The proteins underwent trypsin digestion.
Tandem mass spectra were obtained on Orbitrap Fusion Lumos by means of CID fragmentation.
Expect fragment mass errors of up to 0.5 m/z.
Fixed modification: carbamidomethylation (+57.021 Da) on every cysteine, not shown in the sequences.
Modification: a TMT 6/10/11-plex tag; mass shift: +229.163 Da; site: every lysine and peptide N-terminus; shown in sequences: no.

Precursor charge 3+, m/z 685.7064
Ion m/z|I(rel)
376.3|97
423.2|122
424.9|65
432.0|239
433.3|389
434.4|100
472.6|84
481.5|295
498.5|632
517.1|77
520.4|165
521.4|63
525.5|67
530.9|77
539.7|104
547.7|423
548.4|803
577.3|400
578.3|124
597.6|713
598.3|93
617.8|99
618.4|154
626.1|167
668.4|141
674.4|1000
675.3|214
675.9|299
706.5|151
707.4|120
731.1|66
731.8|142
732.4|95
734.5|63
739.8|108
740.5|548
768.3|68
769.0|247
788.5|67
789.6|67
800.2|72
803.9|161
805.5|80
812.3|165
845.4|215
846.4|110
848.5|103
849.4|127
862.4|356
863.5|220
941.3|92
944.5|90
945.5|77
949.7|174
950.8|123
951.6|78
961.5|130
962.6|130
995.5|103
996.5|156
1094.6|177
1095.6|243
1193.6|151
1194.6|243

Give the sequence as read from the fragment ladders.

Precursor m/z = 685.7064, charge = 3+, neutral mass = 2054.097 Da.

The y series goes from the C-terminus, and its starting value is water plus a proton (19.018):
y1 376.3: +357.3 = K(+229.16)
y2 433.3: +57.0 = G
y3 520.4: +87.1 = S
y4 577.3: +56.9 = G
y6 805.5: +228.2 = perhaps D + L/I, or E + V, or M + P, or N + N (order unknown)
y7 862.4: +56.9 = G
y8 961.5: +99.1 = V
Step from the final y ion to the whole peptide (MH+): 1093.6 = a stretch of undetermined residues

b ladder, read from the N-terminal end, beginning with a proton (1.007):
b? 734.5: +733.5 = perhaps F + K(+229.16), or K(+229.16) + M(+15.99), after taking off the terminal +229.16 (order unknown)
b? 848.5: +114.0 = N
b? 995.5: +147.0 = F
b? 1094.6: +99.1 = V
b? 1193.6: +99.0 = V

Partial sequence: [733.5]NFVVG[228.2]GSGK.

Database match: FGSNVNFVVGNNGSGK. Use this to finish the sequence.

733.5: [TMT6plex]-FGSNV, 733.396 by calculation
228.2: NN, 228.086 by calculation
Calculated mass 2054.095 Da; observed 2054.097 Da.

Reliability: 99%
Labelled peaks: 376.3 y1 | 424.9 b6++ | 432.0 y7++ | 433.3 y2 | 481.5 y8++ | 520.4 y3 | 530.9 y9++ | 547.7 b8++ | 577.3 y4 | 578.3 y4 13C | 597.6 b9++ | 626.1 b10++ | 706.5 a5 | 731.1 b12-H2O++ | 734.5 b5 | 739.8 b12++ | 788.5 y6-NH3 | 805.5 y6 | 845.4 y7-NH3 | 846.4 y7-NH3 13C | 848.5 b6 | 862.4 y7 | 863.5 y7 13C | 961.5 y8 | 995.5 b7 | 1094.6 b8 | 1193.6 b9